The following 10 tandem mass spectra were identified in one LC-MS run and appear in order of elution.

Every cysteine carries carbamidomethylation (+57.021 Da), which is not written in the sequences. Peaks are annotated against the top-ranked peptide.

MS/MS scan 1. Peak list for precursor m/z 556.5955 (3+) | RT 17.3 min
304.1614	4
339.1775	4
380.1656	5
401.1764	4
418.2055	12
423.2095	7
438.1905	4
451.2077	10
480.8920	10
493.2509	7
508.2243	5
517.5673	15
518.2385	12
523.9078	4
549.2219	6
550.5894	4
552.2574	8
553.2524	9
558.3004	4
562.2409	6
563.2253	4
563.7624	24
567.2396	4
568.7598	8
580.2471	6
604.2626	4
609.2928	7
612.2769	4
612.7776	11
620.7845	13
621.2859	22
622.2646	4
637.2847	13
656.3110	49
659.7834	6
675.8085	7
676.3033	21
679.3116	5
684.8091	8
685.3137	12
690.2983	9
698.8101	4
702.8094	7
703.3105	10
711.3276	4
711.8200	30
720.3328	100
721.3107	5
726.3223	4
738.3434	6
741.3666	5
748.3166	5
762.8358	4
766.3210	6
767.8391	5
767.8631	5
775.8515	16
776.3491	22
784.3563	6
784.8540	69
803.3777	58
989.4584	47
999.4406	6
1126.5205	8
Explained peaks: 304.1614 = y2 +ER, 418.2055 = y3 +N, 656.3110 = y5 +TH, 803.3777 = y6 +F, 989.4584 = y7 +W, 1126.5205 = y8 +H, 563.7624 = y8++, 620.7845 = y9++ +N, 684.8091 = y10++ +Q, 720.3328 = y11++ +A, 784.8540 = y12++ +E, 679.3116 = b6, 401.1764 = y3-NH3, 612.2769 = y9-NH3++, 675.8085 = y10-H2O++, 676.3033 = y10-NH3++, 711.3276 = y11-H2O++, 711.8200 = y11-NH3++, 775.8515 = y12-H2O++, 550.5894 = p-H2O+++, 380.1656 = internal-QNH, 438.1905 = internal-NHW, 451.2077 = internal-AQNH, 685.3137 = y10++ M+1, 776.3491 = y12-H2O++ M+1
Best hit: VEAQNHWFTHNER - confident, 99%
Precursor error: +2.8 ppm
Intensity explained: 67%

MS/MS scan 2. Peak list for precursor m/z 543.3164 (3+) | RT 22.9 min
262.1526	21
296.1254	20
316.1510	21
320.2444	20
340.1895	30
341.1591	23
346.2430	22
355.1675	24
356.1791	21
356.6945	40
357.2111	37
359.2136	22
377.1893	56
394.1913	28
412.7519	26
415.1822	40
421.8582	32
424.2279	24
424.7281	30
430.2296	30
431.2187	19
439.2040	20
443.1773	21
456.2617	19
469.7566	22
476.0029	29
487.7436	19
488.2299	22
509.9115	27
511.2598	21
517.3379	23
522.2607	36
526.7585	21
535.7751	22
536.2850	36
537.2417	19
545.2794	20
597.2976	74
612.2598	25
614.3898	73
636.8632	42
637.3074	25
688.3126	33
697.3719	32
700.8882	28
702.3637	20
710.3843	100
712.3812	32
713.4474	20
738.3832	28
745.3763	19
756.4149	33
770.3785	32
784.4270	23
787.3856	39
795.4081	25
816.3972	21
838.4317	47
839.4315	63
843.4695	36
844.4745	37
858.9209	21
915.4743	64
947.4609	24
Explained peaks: 517.3379 = y5, 614.3898 = y6 +P, 713.4474 = y7 +V, 700.8882 = y13++, 357.2111 = b3 +VKE, 787.3856 = b7, 394.1913 = b7++, 915.4743 = b8 +K, 756.4149 = y14-NH3++, 340.1895 = b3-NH3
Best hit: VKEVESDKVPVAVTK - probable, 90%
Precursor error: +5.0 ppm
Intensity explained: 19%
Protein: Ig-like domain-containing protein (XAT740_LOCUS44311, A0A815YAX1)
Location: 1339-1353

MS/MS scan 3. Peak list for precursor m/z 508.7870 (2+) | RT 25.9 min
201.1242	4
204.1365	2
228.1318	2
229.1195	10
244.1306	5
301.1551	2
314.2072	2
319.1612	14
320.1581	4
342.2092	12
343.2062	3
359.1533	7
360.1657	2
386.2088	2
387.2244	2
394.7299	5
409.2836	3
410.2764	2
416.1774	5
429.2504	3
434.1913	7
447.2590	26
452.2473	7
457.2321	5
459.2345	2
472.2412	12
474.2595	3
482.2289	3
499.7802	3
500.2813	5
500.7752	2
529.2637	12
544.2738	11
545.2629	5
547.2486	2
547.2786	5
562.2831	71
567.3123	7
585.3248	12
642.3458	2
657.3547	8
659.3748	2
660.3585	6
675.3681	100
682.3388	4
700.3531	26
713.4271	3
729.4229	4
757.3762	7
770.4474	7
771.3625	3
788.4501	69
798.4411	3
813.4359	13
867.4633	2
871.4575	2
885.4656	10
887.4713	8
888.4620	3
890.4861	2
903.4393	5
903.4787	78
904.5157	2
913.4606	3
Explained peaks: 204.1365 = y2 +GK, 319.1612 = y3 +D, 447.2590 = y4 +K, 562.2831 = y5 +D, 675.3681 = y6 +L, 788.4501 = y7 +L, 394.7299 = y7++, 903.4787 = y8 +D, 452.2473 = y8++, 229.1195 = b2 +ID, 813.4359 = b7, 301.1551 = y3-H2O, 429.2504 = y4-H2O, 544.2738 = y5-H2O, 545.2629 = y5-NH3, 657.3547 = y6-H2O, 770.4474 = y7-H2O, 885.4656 = y8-H2O, 201.1242 = a2, 314.2072 = a3, 499.7802 = p-H2O++, 244.1306 = internal-DK, 416.1774 = internal-DKDG, 457.2321 = internal-DLLD, 472.2412 = internal-LDKD
Best hit: IDLLDKDGK - confident, 99%
Precursor error: +4.4 ppm
Intensity explained: 72%

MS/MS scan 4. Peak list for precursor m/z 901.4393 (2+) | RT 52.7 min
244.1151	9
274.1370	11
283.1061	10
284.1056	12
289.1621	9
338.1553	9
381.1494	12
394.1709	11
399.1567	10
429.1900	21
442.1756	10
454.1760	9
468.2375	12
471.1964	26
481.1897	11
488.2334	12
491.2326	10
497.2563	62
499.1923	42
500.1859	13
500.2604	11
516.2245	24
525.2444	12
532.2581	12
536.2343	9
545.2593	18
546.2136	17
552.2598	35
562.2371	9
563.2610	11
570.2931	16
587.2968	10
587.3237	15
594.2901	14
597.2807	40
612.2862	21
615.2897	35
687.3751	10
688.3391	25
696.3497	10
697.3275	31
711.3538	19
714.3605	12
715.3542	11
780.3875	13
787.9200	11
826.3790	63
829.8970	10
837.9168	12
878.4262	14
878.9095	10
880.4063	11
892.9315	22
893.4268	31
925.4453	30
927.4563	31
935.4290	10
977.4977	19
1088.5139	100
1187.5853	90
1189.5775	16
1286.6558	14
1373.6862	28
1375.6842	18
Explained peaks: 289.1621 = y2 +NR, 497.2563 = y4 +AH, 612.2862 = y5 +D, 711.3538 = y6 +V, 826.3790 = y7 +D, 925.4453 = y8 +V, 1088.5139 = y9 +Y, 1187.5853 = y10 +V, 594.2901 = y10++, 1286.6558 = y11 +V, 1373.6862 = y12 +S, 780.3875 = y13++ +W, 429.1900 = b4, 516.2245 = b5 +S, 615.2897 = b6 +V, 714.3605 = b7 +V, 499.1923 = b5-NH3, 597.2807 = b6-H2O, 696.3497 = b7-H2O, 697.3275 = b7-NH3, 587.2968 = a6, 892.9315 = p-NH3++, 893.4268 = p-NH3++ M+1
Best hit: GANWSVVYVDVDAHNR - confident, 99%
Precursor error: +5.4 ppm
Intensity explained: 57%

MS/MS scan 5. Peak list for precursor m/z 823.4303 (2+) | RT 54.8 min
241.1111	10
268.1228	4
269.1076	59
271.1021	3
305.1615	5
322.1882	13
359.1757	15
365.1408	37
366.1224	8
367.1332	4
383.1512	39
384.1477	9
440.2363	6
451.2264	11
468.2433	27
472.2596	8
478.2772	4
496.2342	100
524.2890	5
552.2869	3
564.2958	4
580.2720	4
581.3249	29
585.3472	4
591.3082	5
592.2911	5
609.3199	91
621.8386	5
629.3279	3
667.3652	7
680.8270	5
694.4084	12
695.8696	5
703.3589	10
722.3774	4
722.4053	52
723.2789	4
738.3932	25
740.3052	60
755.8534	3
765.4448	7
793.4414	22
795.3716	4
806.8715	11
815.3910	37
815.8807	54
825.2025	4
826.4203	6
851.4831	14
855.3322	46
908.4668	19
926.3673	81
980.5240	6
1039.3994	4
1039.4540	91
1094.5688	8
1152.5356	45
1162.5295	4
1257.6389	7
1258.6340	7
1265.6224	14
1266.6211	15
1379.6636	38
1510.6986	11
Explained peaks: 440.2363 = y3 +HQR, 667.3652 = y5 +NI, 738.3932 = y6 +A, 851.4831 = y7 +L, 980.5240 = y8 +E, 1094.5688 = y9 +N, 1257.6389 = y10 +Y, 629.3279 = y10++, 552.2869 = b5, 795.3716 = b7 +NE, 908.4668 = b8 +L, 524.2890 = a5, 1258.6340 = y10 M+1
Best hit: GIAFYNELANIHQR - probable, 90%
Precursor error: +5.3 ppm
Intensity explained: 9%
Probably co-isolated: HMNLILADCEEFR (2+, m/z 824.39): 269.1076 = b2, 322.1882 = y2, 383.1512 = b3, 496.2342 = b4, 580.2720 = y4, 609.3199 = b5, 722.4053 = b6, 740.3052 = y5, 793.4414 = b7, 855.3322 = y6, 926.3673 = y7, 1039.4540 = y8, 1152.5356 = y9, 1265.6224 = y10, 1379.6636 = y11, 1510.6986 = y12

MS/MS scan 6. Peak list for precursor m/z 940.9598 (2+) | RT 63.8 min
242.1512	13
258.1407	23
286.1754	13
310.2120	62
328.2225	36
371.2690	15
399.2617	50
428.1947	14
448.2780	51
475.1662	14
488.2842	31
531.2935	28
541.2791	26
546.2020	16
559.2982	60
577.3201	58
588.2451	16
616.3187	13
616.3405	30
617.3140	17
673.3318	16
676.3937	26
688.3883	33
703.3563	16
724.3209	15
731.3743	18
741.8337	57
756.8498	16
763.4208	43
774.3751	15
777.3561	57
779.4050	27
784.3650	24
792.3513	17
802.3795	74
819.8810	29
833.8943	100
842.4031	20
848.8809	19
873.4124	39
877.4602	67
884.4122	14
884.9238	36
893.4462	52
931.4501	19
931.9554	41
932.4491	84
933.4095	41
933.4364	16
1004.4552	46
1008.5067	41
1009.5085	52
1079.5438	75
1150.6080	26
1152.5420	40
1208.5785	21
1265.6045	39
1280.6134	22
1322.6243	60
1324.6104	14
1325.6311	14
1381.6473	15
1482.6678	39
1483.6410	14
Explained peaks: 448.2780 = y4, 577.3201 = y5 +E, 676.3937 = y6 +V, 763.4208 = y7 +S, 877.4602 = y8 +N, 1008.5067 = y9 +M, 1079.5438 = y10 +A, 1208.5785 = y11 +E, 1265.6045 = y12 +G, 1322.6243 = y13 +G, 1482.6678 = y14 +C, 741.8337 = y14++, 777.3561 = y15++ +A, 833.8943 = y16++ +L, 884.4122 = y17++ +T, 328.2225 = b3 +LTL, 399.2617 = b4 +A, 559.2982 = b5 +C, 616.3187 = b6 +G, 673.3318 = b7 +G, 802.3795 = b8 +E, 873.4124 = b9 +A, 1004.4552 = b10 +M, 310.2120 = b3-H2O, 541.2791 = b5-H2O, 784.3650 = b8-H2O, 371.2690 = a4, 531.2935 = a5, 931.9554 = p-H2O++, 932.4491 = p-NH3++, 286.1754 = internal-TLA, 1009.5085 = y9 M+1
Best hit: LTLACGGEAMNSVESLTK - confident, 99%
Precursor error: +1.6 ppm
Intensity explained: 67%
Protein: T-complex protein 1 subunit zeta (EDS130_LOCUS9337, A0A813YZ14)
Location: 326-343

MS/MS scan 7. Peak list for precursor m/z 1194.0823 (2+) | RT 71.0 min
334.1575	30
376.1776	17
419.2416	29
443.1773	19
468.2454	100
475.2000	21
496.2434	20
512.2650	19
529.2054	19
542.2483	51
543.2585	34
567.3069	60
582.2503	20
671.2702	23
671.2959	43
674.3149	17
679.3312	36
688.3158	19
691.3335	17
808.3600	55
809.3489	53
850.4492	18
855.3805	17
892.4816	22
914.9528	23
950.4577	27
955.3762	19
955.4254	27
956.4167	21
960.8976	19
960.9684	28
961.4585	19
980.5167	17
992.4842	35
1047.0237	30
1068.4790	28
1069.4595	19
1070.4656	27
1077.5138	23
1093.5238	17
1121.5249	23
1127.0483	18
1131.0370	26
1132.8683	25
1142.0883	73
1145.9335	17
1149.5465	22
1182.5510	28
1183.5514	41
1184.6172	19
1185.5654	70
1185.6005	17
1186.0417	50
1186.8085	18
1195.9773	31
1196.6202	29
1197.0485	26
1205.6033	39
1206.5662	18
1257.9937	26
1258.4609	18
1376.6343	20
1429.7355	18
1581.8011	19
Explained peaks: 468.2454 = y4, 567.3069 = y5 +V, 892.4816 = y8 +PDL, 1205.6033 = y11 +PES, 334.1575 = b2 +FW, 542.2483 = b4 +AH, 671.2959 = b5 +E, 808.3600 = b6 +H, 955.4254 = b7 +F, 1069.4595 = b8 +N, 1182.5510 = b9 +L, 1077.5138 = b18++, 914.9528 = y16-NH3++, 1185.5654 = p-NH3++, 512.2650 = internal-HFNL
Best hit: FWAHEHFNLPESPDLVSFSK - confident, 99%
Precursor error: +4.9 ppm
Intensity explained: 33%

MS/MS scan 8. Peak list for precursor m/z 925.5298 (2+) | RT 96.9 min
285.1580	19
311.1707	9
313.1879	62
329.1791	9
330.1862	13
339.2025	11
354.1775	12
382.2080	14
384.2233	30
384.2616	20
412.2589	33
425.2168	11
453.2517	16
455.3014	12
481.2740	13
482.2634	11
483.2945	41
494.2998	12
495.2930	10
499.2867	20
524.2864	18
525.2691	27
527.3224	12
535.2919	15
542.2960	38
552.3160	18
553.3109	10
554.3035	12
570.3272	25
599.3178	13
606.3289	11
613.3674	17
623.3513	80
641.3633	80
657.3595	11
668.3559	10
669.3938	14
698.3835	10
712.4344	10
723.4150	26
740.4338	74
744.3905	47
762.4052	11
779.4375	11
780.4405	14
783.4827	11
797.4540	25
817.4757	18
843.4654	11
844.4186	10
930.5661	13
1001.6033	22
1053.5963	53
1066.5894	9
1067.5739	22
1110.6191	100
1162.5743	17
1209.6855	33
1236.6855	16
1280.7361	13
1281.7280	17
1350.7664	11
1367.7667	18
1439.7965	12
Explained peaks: 494.2998 = y4, 657.3595 = y5 +Y, 744.3905 = y6 +S, 843.4654 = y7 +V, 1053.5963 = y9 +PL, 1110.6191 = y10 +G, 1209.6855 = y11 +V, 641.3633 = b7, 740.4338 = b8 +V, 797.4540 = b9 +G, 623.3513 = b7-H2O, 723.4150 = b8-NH3, 779.4375 = b9-H2O, 780.4405 = b9-NH3, 613.3674 = a7, 712.4344 = a8, 285.1580 = internal-NVA, 311.1707 = internal-GVGP
Best hit: VINVASGVGPLVSYLFSK - probable, 90%
Precursor error: +5.5 ppm
Intensity explained: 44%
Protein: Uncharacterized protein (EDS130_LOCUS36866, A0A814FYZ3)
Location: 135-152

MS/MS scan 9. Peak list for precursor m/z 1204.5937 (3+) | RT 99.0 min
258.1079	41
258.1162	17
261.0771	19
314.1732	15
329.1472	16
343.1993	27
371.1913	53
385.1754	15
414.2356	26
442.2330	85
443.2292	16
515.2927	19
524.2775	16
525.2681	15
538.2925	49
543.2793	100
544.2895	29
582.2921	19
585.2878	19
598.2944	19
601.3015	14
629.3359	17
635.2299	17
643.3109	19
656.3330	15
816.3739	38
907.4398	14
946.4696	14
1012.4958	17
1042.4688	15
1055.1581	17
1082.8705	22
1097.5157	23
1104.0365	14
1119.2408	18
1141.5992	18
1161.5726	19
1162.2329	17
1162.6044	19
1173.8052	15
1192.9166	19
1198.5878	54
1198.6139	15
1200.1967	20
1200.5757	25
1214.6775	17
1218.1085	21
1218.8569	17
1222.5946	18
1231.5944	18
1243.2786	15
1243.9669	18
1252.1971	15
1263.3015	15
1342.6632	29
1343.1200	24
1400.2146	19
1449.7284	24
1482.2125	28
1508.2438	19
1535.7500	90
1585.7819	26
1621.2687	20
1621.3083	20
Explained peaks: 538.2925 = y4, 1104.0365 = y18++, 1161.5726 = y19++ +D, 1218.1085 = y20++ +L, 1585.7819 = y27++, 1621.3083 = y28++ +A, 258.1079 = b3 +GAE, 371.1913 = b4 +I, 442.2330 = b5 +A, 543.2793 = b6 +T, 816.3739 = b9 +GDT, 1343.1200 = b25++, 525.2681 = b6-H2O, 582.2921 = b7-H2O, 1012.4958 = b11-H2O, 343.1993 = a4, 414.2356 = a5, 1198.5878 = p-H2O+++, 314.1732 = internal-AEI
Best hit: GAEIATGDTLTFLDAHIECSPGWLEYLLYEVK - probable, 90%
Precursor error: +1.4 ppm
Intensity explained: 42%

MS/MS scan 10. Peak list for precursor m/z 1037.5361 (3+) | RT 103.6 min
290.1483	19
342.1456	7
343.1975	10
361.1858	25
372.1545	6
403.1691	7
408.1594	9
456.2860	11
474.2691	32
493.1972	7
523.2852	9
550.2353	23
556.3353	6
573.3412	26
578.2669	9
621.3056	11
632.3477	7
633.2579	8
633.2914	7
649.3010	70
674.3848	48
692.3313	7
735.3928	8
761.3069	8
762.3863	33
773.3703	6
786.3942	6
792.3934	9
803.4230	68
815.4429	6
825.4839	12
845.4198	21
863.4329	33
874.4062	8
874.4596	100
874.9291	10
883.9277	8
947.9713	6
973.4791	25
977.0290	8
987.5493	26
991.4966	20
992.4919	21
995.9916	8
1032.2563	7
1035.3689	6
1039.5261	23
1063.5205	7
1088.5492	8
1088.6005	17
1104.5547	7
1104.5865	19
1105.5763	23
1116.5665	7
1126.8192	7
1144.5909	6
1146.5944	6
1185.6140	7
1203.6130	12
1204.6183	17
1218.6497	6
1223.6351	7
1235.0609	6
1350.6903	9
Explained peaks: 361.1858 = y3 +ADR, 474.2691 = y4 +L, 573.3412 = y5 +V, 674.3848 = y6 +T, 803.4230 = y7 +E, 874.4596 = y8 +A, 987.5493 = y9 +L, 1088.6005 = y10 +T, 1203.6130 = y11 +D, 1350.6903 = y12 +F, 290.1483 = b3 +AAF, 550.2353 = b5 +ME, 649.3010 = b6 +V, 762.3863 = b7 +L, 863.4329 = b8 +T, 991.4966 = b9 +Q, 1104.5865 = b10 +I, 786.3942 = y7-NH3, 1185.6140 = y11-H2O, 874.9291 = y16-NH3++, 845.4198 = b8-H2O, 973.4791 = b9-H2O, 621.3056 = a6, 343.1975 = internal-LTQ, 408.1594 = internal-FME, 456.2860 = internal-LTQI, 493.1972 = internal-TEFD, 992.4919 = b9 M+1, 1204.6183 = y11 M+1
Best hit: AAFMEVLTQILQQGTEFDTLAETVLADR - confident, 99%
Precursor error: +7.2 ppm
Intensity explained: 72%

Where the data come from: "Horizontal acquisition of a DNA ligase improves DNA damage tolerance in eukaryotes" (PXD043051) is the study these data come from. Taxonomy: Adineta vaga. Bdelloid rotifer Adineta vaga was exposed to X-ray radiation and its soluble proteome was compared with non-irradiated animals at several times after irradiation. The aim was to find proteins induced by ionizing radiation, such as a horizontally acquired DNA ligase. Recorded for this sample: material: whole animal soluble protein extract. Protein cleavage by trypsin. Acquisition instrument: timsTOF Pro.